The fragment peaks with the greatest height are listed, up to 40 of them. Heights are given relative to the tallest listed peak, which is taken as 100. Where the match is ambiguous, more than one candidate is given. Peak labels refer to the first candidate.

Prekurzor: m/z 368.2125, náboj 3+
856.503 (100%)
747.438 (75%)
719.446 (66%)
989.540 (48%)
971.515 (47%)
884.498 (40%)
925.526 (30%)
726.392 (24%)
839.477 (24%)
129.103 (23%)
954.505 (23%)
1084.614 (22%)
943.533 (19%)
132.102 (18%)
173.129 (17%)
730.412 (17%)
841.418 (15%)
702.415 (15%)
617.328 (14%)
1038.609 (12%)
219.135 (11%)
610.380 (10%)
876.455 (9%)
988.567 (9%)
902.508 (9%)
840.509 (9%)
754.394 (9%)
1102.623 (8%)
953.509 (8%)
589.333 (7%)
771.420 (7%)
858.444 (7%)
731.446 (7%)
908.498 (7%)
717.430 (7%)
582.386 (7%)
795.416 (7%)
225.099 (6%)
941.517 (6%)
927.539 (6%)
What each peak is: y1+ +I = 132.10; y2+ +S = 219.14; y8+ = 989.54; b5+ = 610.38; b6+ +H = 747.44; b7+ +H = 884.50; b6-NH3+ = 730.41; b8-NH3+ = 954.51; a5+ = 582.39; a6+ = 719.45; a7+ = 856.50; prec+ = 1102.62
Interpretation: IPRRSHHSI
How sure: almost certain, 99%
Modifications: none
Calculated mass: 1101.6156 Da
Mass error: +0.1 ppm
Bond coverage: 5 of 8
Protein match: E3 ubiquitin-protein ligase RLIM (RLIM, Q9NVW2)
Residues: 238-246
Order taken from the database: P2-S5

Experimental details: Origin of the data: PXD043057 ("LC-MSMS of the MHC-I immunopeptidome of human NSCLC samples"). Biological source: Homo sapiens. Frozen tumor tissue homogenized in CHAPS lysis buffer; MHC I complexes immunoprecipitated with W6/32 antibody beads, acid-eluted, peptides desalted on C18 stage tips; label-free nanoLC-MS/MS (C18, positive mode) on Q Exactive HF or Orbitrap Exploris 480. Sample conditions: material: lung tumor tissue; clinical group: non-small cell lung carcinoma; extract: MHC class I immunoprecipitation (W6/32), eluted peptides. Data were acquired on peptides that had not been treated with a protease.